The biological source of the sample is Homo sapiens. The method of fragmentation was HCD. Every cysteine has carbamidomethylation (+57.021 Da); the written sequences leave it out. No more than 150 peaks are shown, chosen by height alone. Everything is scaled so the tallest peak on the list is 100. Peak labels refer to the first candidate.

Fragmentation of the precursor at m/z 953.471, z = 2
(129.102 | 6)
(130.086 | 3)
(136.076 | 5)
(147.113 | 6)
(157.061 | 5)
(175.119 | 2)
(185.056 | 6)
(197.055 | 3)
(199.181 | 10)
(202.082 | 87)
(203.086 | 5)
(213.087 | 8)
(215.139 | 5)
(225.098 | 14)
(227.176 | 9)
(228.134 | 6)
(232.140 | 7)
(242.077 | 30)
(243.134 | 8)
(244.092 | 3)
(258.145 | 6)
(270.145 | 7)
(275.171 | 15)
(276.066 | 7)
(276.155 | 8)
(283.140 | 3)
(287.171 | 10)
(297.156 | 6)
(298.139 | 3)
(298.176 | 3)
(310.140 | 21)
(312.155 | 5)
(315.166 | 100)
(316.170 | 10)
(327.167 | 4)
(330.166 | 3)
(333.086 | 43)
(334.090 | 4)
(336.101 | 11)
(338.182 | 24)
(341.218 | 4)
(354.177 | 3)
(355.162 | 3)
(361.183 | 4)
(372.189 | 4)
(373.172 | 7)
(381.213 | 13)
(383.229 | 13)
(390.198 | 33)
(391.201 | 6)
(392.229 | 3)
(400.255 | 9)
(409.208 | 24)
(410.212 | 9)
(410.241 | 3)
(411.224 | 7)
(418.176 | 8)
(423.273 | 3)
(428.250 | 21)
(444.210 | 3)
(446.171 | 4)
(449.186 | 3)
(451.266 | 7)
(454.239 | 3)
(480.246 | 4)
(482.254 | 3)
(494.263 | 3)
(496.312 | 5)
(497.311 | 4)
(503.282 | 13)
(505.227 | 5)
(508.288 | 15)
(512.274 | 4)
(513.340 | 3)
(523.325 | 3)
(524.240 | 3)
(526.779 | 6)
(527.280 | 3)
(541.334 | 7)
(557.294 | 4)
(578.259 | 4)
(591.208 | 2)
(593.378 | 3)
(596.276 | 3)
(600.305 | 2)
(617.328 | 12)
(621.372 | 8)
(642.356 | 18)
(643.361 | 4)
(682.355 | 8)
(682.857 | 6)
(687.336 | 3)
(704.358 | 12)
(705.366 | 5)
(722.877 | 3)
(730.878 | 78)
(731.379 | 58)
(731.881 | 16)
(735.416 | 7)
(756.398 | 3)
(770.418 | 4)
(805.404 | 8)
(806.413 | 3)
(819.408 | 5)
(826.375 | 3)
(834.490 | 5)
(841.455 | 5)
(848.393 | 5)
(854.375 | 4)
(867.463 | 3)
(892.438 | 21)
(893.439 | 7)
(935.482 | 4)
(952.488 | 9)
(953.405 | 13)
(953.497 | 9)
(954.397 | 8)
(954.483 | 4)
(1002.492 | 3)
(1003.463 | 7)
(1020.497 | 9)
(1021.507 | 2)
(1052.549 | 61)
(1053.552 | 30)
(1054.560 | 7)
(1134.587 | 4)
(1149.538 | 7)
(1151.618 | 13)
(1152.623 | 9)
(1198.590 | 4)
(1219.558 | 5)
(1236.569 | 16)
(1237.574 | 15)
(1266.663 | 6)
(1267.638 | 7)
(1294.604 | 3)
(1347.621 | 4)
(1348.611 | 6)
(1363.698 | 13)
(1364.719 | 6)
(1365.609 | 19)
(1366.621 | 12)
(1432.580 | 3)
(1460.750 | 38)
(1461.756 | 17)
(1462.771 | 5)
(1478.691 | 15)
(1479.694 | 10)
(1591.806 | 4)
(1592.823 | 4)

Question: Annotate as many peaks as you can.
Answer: y1-H2O at 129.102 | y1-NH3 at 130.086 | y1 at 147.113 | b2-NH3 at 185.056 | b2 at 202.082 | b2 13C at 203.086 | y2-H2O at 258.145 | y2 at 276.155 | a3 at 287.171 | b3-H2O at 297.156 | b3-NH3 at 298.139 | internal LES-H2O at 312.155 | b3 at 315.166 | b3 13C at 316.170 | internal LES at 330.166 | internal NLL at 341.218 | y3-H2O at 372.189 | y3-NH3 at 373.172 | y3 at 390.198 | y3 13C at 391.201 | a4 at 400.255 | b4-H2O at 410.241 | b4-NH3 at 411.224 | b4 at 428.250 | y4 at 503.282 | a5 at 513.340 | b5-H2O at 523.325 | b5 at 541.334 | y5-NH3 at 600.305 | y5 at 617.328 | y6-NH3 at 687.336 | y6 at 704.358 | y6 13C at 705.366 | y7 at 805.404 | y7 13C at 806.413 | y8 at 892.438 | y8 13C at 893.439 | y9-H2O at 1002.492 | y9-NH3 at 1003.463 | y9 at 1020.497 | y9 13C at 1021.507 | y10 at 1149.538 | y11 at 1236.569 | y11 13C at 1237.574 | y12 at 1365.609 | y12 13C at 1366.621 | y13 at 1478.691 | y13 13C at 1479.694

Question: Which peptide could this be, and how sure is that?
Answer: SNLLLESEQSTSNLNEK [0.99]

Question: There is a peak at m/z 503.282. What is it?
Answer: Identity of m/z 503.282: y4 - the last 4 residues (LNEK), charge 1+.

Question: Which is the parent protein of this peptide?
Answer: Double-strand-break repair protein rad21 homolog (RAD21, O60216), residues 189 to 205.

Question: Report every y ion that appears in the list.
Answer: y1, y2, y3, y4, y5, y6, y7, y8, y9, y10, y11, y12 and y13.